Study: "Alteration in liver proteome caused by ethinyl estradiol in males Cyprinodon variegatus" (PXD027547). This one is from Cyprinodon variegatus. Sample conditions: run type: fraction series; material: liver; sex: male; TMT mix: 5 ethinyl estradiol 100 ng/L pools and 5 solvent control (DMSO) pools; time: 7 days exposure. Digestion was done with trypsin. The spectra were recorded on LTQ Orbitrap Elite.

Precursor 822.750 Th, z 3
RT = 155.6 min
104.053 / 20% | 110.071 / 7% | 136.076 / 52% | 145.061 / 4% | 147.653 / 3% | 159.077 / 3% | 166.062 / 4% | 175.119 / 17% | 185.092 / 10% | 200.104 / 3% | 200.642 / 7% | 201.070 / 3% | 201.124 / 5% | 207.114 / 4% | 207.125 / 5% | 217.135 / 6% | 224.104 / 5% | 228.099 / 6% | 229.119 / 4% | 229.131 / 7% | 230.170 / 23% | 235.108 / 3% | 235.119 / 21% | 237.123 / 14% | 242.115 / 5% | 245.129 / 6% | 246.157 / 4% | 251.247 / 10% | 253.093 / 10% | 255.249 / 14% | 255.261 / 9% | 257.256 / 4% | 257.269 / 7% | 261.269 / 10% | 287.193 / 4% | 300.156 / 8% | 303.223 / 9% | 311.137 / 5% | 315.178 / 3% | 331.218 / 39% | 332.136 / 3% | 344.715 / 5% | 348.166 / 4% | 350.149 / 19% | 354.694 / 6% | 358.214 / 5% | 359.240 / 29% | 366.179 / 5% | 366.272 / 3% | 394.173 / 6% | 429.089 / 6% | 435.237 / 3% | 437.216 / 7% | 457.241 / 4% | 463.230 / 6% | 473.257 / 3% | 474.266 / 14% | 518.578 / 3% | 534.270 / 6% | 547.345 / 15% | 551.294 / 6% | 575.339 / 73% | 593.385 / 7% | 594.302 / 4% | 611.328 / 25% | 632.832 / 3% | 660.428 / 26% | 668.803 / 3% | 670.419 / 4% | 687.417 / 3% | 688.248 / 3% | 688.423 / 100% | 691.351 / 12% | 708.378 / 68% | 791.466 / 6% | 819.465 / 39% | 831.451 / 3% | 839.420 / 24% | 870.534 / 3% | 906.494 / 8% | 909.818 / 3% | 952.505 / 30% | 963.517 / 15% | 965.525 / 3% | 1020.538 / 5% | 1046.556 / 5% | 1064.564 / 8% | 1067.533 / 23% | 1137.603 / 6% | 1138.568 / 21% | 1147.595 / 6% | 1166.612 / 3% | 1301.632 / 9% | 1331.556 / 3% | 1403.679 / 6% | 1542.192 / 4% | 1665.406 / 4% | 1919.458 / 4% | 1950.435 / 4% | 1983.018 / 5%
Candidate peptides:
* (tmt)-TPFLMSGTTYADLMPHDLAR (99%)
Modifications: a TMT 6/10/11-plex tag on the N-terminus; Monoisotopic mass: 2465.2286 Da; Explained intensity: 79%; From protein: Hydroxyacyl-CoA dehydrogenase trifunctional multienzyme complex subunit beta (A0A3Q2DRC6); Neutral mass: 2465.228 Da; Order taken from the database: P2-F3
Peak assignments: 104.053 is immonium M; 110.071 is immonium H; 136.076 is immonium Y; 145.061 is internal-SG; 159.077 is internal-GT; 175.119 is y1; 201.124 is internal-DL-CO; 207.114 is internal-YA-CO; 207.125 is internal-PH-CO; 217.135 is internal-PF-CO; 229.119 is internal-DL; 229.131 is y2-NH3; 230.170 is cleaved tag; 235.108 is internal-YA; 235.119 is internal-PH; 245.129 is internal-PF; 246.157 is y2; 253.093 is internal-HD; 300.156 is internal-ADL; 303.223 is a1; 331.218 is b1; 350.149 is internal-PHD; 354.694 is y6^2+; 358.214 is internal-PFL; 359.240 is y3; 366.179 is internal-HDL; 437.216 is internal-HDLA; 457.241 is y4-NH3; 463.230 is internal-PHDL; 474.266 is y4; 534.270 is y9^2+; 547.345 is a3; 575.339 is b3; 594.302 is y5-NH3; 611.328 is y5; 660.428 is a4; 670.419 is b4-H2O; 688.423 is b4; 691.351 is y6-NH3; 708.378 is y6; 791.466 is a5; 819.465 is b5; 839.420 is y7; 906.494 is b6; 952.505 is y8; 963.517 is b7; 1046.556 is b8-H2O; 1064.564 is b8; 1067.533 is y9; 1138.568 is y10; 1147.595 is b9-H2O; 1301.632 is y11